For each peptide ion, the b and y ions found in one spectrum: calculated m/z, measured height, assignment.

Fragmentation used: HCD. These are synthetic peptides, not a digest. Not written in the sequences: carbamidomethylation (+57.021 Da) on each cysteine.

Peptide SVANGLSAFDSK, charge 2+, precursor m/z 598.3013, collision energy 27
Masse 147.1128 Int. 2 (y1+),
Masse 187.1077 Int. 100 (b2+),
Masse 234.1448 Int. 17 (y2+),
Masse 258.1448 Int. 27 (b3+),
Masse 349.1718 Int. 12 (y3+),
Masse 372.1878 Int. 7 (b4+),
Masse 412.7111 Int. 1 (y8++),
Masse 429.2092 Int. 4 (b5+),
Masse 469.7325 Int. 3 (y9++),
Masse 496.2402 Int. 36 (y4+),
Masse 505.2511 Int. 8 (y10++),
Masse 542.2933 Int. 2 (b6+),
Masse 554.7853 Int. 2 (y11++),
Masse 567.2773 Int. 18 (y5+),
Masse 629.3253 Int. 1 (b7+),
Masse 654.3093 Int. 67 (y6+),
Masse 700.3624 Int. 1 (b8+),
Masse 767.3934 Int. 16 (y7+),
Masse 824.4149 Int. 45 (y8+),
Masse 847.4308 Int. 1 (b9+),
Masse 938.4578 Int. 44 (y9+),
Masse 962.4578 Int. 1 (b10+),
Masse 1009.4949 Int. 93 (y10+),
Masse 1108.5634 Int. 1 (y11+)

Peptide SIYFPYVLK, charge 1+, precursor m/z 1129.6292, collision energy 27
Masse 201.1234 Int. 2 (b2+),
Masse 260.1969 Int. 3 (y2+),
Masse 359.2653 Int. 7 (y3+),
Masse 364.1867 Int. 21 (b3+),
Masse 511.2551 Int. 13 (b4+),
Masse 608.3079 Int. 5 (b5+),
Masse 619.3813 Int. 100 (y5+),
Masse 766.4498 Int. 24 (y6+),
Masse 771.3712 Int. 13 (b6+),
Masse 870.4396 Int. 21 (b7+),
Masse 929.5131 Int. 19 (y7+),
Masse 983.5237 Int. 8 (b8+)

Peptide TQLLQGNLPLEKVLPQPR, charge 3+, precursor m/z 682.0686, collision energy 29
Masse 175.1190 Int. 10 (y1+),
Masse 230.1135 Int. 100 (b2+),
Masse 272.1717 Int. 7 (y2+),
Masse 343.1976 Int. 52 (b3+),
Masse 456.2816 Int. 8 (b4+),
Masse 483.7902 Int. 3 (y8++),
Masse 497.2831 Int. 30 (y4+),
Masse 540.3322 Int. 2 (y9++),
Masse 584.3402 Int. 3 (b5+),
Masse 588.8586 Int. 26 (y10++),
Masse 610.3671 Int. 15 (y5+),
Masse 645.4006 Int. 6 (y11++),
Masse 717.9194 Int. 3 (b13++),
Masse 730.9328 Int. 46 (y13++),
Masse 794.9621 Int. 41 (y14++),
Masse 837.5305 Int. 7 (y7+),
Masse 851.5042 Int. 54 (y15++),
Masse 908.0462 Int. 51 (y16++),
Masse 966.5731 Int. 6 (y8+),
Masse 1176.7100 Int. 21 (y10+)

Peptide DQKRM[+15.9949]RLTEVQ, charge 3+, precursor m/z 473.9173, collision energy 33
Masse 147.0764 Int. 37 (y1+),
Masse 244.0928 Int. 1 (b2+),
Masse 246.1448 Int. 3 (y2+),
Masse 472.7584 Int. 1 (b7++),
Masse 523.2822 Int. 2 (b8++),
Masse 528.2889 Int. 1 (b4+),
Masse 587.8035 Int. 100 (b9++),
Masse 637.3377 Int. 26 (b10++)

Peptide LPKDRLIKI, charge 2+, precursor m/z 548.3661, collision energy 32
Masse 132.1019 Int. 9 (y1+),
Masse 260.1969 Int. 32 (y2+),
Masse 482.8188 Int. 20 (b8++),
Masse 491.8240 Int. 100 (y8++),
Masse 723.4512 Int. 18 (b6+),
Masse 757.4930 Int. 15 (y6+),
Masse 836.5353 Int. 20 (b7+),
Masse 885.5880 Int. 27 (y7+),
Masse 982.6407 Int. 22 (y8+)

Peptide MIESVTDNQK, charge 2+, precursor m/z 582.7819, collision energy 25
Masse 147.1128 Int. 2 (y1+),
Masse 245.1318 Int. 71 (b2+),
Masse 275.1714 Int. 2 (y2+),
Masse 303.1481 Int. 1 (y5++),
Masse 352.6823 Int. 1 (y6++),
Masse 374.1744 Int. 20 (b3+),
Masse 389.2143 Int. 7 (y3+),
Masse 396.1983 Int. 1 (y7++),
Masse 460.7196 Int. 4 (y8++),
Masse 461.2065 Int. 6 (b4+),
Masse 504.2412 Int. 11 (y4+),
Masse 517.2617 Int. 7 (y9++),
Masse 560.2748 Int. 2 (b5+),
Masse 605.2889 Int. 45 (y5+),
Masse 661.3225 Int. 1 (b6+),
Masse 704.3574 Int. 14 (y6+),
Masse 776.3495 Int. 1 (b7+),
Masse 791.3893 Int. 46 (y7+),
Masse 890.3924 Int. 1 (b8+),
Masse 920.4319 Int. 100 (y8+),
Masse 1018.4510 Int. 1 (b9+),
Masse 1033.5160 Int. 9 (y9+)

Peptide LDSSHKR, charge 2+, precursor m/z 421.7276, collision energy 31
Masse 175.1190 Int. 61 (y1+),
Masse 229.1183 Int. 42 (b2+),
Masse 264.1561 Int. 16 (y4++),
Masse 303.2139 Int. 22 (y2+),
Masse 307.6721 Int. 80 (y5++),
Masse 365.1855 Int. 53 (y6++),
Masse 440.2728 Int. 21 (y3+),
Masse 527.3049 Int. 20 (y4+),
Masse 614.3369 Int. 100 (y5+),
Masse 729.3638 Int. 86 (y6+)